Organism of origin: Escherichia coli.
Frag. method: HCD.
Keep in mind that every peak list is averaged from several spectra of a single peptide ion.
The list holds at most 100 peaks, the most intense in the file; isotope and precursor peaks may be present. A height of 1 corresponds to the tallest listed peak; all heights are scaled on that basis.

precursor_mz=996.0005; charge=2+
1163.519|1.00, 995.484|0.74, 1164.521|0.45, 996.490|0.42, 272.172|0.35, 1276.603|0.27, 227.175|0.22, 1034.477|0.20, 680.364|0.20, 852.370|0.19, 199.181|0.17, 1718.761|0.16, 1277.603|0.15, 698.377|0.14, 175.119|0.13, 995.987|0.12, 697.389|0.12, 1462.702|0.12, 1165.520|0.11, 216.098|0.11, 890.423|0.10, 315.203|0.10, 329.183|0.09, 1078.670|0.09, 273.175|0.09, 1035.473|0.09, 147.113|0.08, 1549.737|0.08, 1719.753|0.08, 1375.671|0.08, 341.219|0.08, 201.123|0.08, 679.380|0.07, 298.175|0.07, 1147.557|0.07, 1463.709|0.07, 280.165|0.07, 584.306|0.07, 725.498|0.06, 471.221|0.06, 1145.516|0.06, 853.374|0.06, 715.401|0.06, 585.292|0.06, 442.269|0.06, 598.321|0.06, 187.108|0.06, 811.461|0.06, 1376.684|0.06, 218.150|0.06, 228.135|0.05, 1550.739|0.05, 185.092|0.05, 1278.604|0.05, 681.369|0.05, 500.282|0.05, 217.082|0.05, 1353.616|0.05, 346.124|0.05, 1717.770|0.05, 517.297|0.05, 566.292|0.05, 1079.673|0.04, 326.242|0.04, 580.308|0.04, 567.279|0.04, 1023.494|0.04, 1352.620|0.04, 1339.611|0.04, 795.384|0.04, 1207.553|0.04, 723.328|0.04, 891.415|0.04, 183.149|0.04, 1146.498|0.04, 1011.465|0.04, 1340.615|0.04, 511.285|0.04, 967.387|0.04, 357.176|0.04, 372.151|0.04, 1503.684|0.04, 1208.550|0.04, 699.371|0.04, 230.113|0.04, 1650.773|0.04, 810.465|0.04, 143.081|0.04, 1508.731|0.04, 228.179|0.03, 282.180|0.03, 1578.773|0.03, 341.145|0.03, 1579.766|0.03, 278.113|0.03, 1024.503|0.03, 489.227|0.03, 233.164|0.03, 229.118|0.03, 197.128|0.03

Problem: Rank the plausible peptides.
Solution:
* ILNTSSVIPVDGLC(+305.07)VR | high, 99%

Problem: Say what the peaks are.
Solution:
y8 1163.519
y8 iso1 1164.521
y9 1276.603
b2 227.175
y5 852.370
a2 199.181
y9 iso1 1277.603
b7-17 698.377
y1 175.119
precursor(2+) 995.987
b7-18 697.389
y11 1462.702
y8 iso2 1165.520
internal NT 216.098
internal LNT 329.183
y12 1549.737
y10 1375.671
b3 341.219
y11 iso1 1463.709
y8-18 1145.516
y5 iso1 853.374
b7 715.401
b4 442.269
b6-18 598.321
internal SV 187.108
b8-17 811.461
y10 iso1 1376.684
internal LN 228.135
y12 iso1 1550.739
y9 iso2 1278.604
y8-17 1146.498
b5-18 511.285
y6 967.387
b7-17 iso1 699.371
y13 1650.773
b8-18 810.465
b2 iso1 228.179
internal PV 197.128

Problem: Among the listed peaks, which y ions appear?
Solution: y1, y5, y6, y8, y9, y10, y11, y12 and y13.

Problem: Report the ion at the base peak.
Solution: The peak at m/z 1163.519 is the ion y8, which here means the last 8 residues (PVDGLCVR), charge 1+.